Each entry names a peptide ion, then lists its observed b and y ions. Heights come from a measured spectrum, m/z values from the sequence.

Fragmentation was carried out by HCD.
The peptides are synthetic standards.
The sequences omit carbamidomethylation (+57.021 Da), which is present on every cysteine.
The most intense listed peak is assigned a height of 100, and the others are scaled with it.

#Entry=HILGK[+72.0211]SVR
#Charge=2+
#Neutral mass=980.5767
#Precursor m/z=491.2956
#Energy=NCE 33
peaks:
175.119	17.83 <y1>
251.150	43.41 <b2>
361.219	1.70 <y3>
364.234	4.53 <b3>
561.336	1.69 <y4>
618.357	19.01 <y5>
621.372	1.61 <b5>
708.404	0.83 <b6>
731.441	100.00 <y6>
844.525	33.52 <y7>

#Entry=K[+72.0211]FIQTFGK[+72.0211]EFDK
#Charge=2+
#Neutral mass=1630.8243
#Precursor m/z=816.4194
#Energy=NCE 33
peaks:
147.113	15.94 <y1>
262.140	17.27 <y2>
348.192	100.00 <b2>
409.208	28.10 <y3>
461.276	48.54 <b3>
471.732	1.84 <y7²⁺>
538.251	27.47 <y4>
589.334	4.15 <b4>
690.382	7.21 <b5>
738.367	10.69 <y5>
795.388	56.93 <y6>
942.457	56.15 <y7>
1043.504	80.47 <y8>
1171.563	42.50 <y9>
1284.647	72.22 <y10>
1431.715	16.56 <y11>

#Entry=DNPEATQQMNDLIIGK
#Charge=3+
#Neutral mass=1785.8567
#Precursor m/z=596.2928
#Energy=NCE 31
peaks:
147.113	71.48 <y1>
159.113	1.40 <y3²⁺>
204.134	100.00 <y2>
230.077	37.48 <b2>
317.218	48.54 <y3>
327.130	5.79 <b3>
430.302	24.17 <y4>
456.173	25.59 <b4>
516.281	12.96 <y9²⁺>
543.386	10.58 <y5>
580.311	8.76 <y10²⁺>
628.257	16.33 <b6>
658.413	19.74 <y6>
666.353	6.49 <y12²⁺>
756.316	1.28 <b7>
772.456	47.68 <y7>
779.401	1.57 <y14²⁺>
836.422	3.93 <y15²⁺>
884.374	11.69 <b8>
903.497	44.92 <y8>
1015.415	15.77 <b9>
1031.555	3.39 <y9>
1159.614	8.54 <y10>
1244.485	4.77 <b11>
1260.662	2.97 <y11>
1331.699	1.13 <y12>

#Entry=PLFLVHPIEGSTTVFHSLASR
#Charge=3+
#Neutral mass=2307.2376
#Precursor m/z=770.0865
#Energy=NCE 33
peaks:
175.119	15.62 <y1>
211.144	74.22 <b2>
262.151	5.97 <y2>
333.188	11.97 <y3>
335.685	28.88 <y6²⁺>
354.216	2.69 <b6²⁺>
358.213	82.23 <b3>
409.219	21.34 <y7²⁺>
446.272	17.09 <y4>
458.754	8.78 <y8²⁺>
459.284	2.07 <b8²⁺>
471.297	60.89 <b4>
509.277	4.04 <y9²⁺>
523.805	2.72 <b9²⁺>
533.304	80.81 <y5>
552.316	1.31 <b10²⁺>
559.801	4.53 <y10²⁺>
570.365	31.42 <b5>
595.832	3.31 <b11²⁺>
603.317	1.80 <y11²⁺>
631.828	7.88 <y12²⁺>
646.356	1.77 <b12²⁺>
670.363	82.03 <y6>
696.349	19.79 <y13²⁺>
707.424	46.56 <b6>
752.891	11.09 <y14²⁺>
801.418	92.97 <y15²⁺>
817.432	100.00 <y7>
869.947	50.00 <y16²⁺>
916.500	34.13 <y8>
919.481	7.05 <y17²⁺>
931.994	1.53 <b17²⁺>
976.023	9.07 <y18²⁺>
1017.548	29.64 <y9>
1046.603	4.79 <b9>
1049.558	20.58 <y19²⁺>
1103.625	3.99 <b10>
1106.100	8.16 <y20²⁺>
1118.595	17.61 <y10>
1190.657	5.43 <b11>
1205.627	7.94 <y11>
1262.649	36.57 <y12>
1291.704	5.11 <b12>
1391.691	44.14 <y13>
1491.821	8.80 <b14>
1504.775	18.41 <y14>
1601.828	49.88 <y15>
1638.889	9.75 <b15>
1738.887	1.97 <y16>

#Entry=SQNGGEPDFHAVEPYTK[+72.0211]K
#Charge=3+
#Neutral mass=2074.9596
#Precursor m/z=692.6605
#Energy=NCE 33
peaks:
147.113	100.00 <y1>
216.098	69.97 <b2>
347.229	31.30 <y2>
448.277	33.74 <y3>
708.393	91.50 <y5>
752.378	32.35 <y12²⁺>
837.435	26.22 <y6>
873.920	33.69 <y15²⁺>
936.504	29.44 <y7>
1007.541	46.22 <y8>
1144.600	48.00 <y9>
1503.748	31.45 <y12>

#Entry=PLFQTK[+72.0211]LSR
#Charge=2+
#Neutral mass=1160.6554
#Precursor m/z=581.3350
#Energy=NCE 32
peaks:
175.119	100.00 <y1>
211.144	46.39 <b2>
262.151	4.49 <y2>
288.179	6.18 <y4²⁺>
358.213	13.66 <b3>
375.235	46.46 <y3>
394.221	3.77 <b6²⁺>
476.267	8.59 <y7²⁺>
575.351	18.97 <y4>
587.319	11.27 <b5>
676.399	31.69 <y5>
787.435	7.42 <b6>
804.457	25.88 <y6>
951.526	41.53 <y7>
1064.610	24.05 <y8>

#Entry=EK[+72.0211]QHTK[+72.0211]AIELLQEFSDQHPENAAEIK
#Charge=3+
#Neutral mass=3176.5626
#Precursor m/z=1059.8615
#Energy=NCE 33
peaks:
147.113	44.48 <y1>
260.197	47.83 <y2>
298.145	8.65 <b4²⁺>
330.166	11.79 <b2>
460.277	16.82 <y4>
504.759	13.66 <y9²⁺>
540.788	14.01 <b8²⁺>
595.283	11.85 <b4>
605.309	41.24 <b9²⁺>
645.357	11.80 <y6>
661.851	18.15 <b10²⁺>
696.331	23.21 <b5>
743.352	11.63 <y13²⁺>
871.452	100.00 <y8>
896.447	21.67 <b6>
967.484	29.86 <b7>
1008.511	27.51 <y9>
1080.568	24.44 <b8>
1209.611	31.57 <b9>
1322.695	24.32 <b10>
1338.628	26.37 <y12>
1435.779	13.61 <b11>
1459.694	16.31 <b24²⁺>
1485.697	18.15 <y13>

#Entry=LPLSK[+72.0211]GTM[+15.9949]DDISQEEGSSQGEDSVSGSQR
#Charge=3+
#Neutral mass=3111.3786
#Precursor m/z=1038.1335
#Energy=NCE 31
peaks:
175.119	21.55 <y1>
211.144	4.72 <b2>
303.178	12.04 <y2>
324.228	4.39 <b3>
390.210	17.32 <y3>
411.260	6.62 <b4>
447.231	49.98 <y4>
511.231	0.41 <y10²⁺>
516.258	11.40 <b9²⁺>
534.263	100.00 <y5>
573.771	4.88 <b10²⁺>
611.376	17.57 <b5>
630.313	4.73 <b11²⁺>
633.331	13.20 <y6>
662.292	8.31 <y13²⁺>
668.398	0.86 <b6>
673.829	4.76 <b12²⁺>
690.803	4.26 <y14²⁺>
720.363	27.59 <y7>
755.324	10.57 <y15²⁺>
769.445	7.56 <b7>
802.380	22.86 <b14²⁺>
835.390	33.08 <y8>
916.481	7.35 <b8>
964.433	7.48 <y9>
982.444	0.61 <b18²⁺>
1021.454	90.38 <y10>
1031.508	10.75 <b9>
1074.984	1.84 <b20²⁺>
1146.535	25.61 <b10>
1149.513	17.83 <y11>
1236.545	23.17 <y12>
1240.535	0.61 <b23²⁺>
1259.619	27.17 <b11>
1290.069	3.81 <b24²⁺>
1323.577	11.22 <y13>
1346.651	17.00 <b12>
1380.599	14.64 <y14>
1474.709	7.89 <b13>
1509.641	6.05 <y15>
1603.752	2.77 <b14>
1638.684	7.51 <y16>
1732.795	4.47 <b15>
1766.742	1.43 <y17>
1789.816	2.53 <b16>
1853.774	3.88 <y18>
1876.848	0.47 <b17>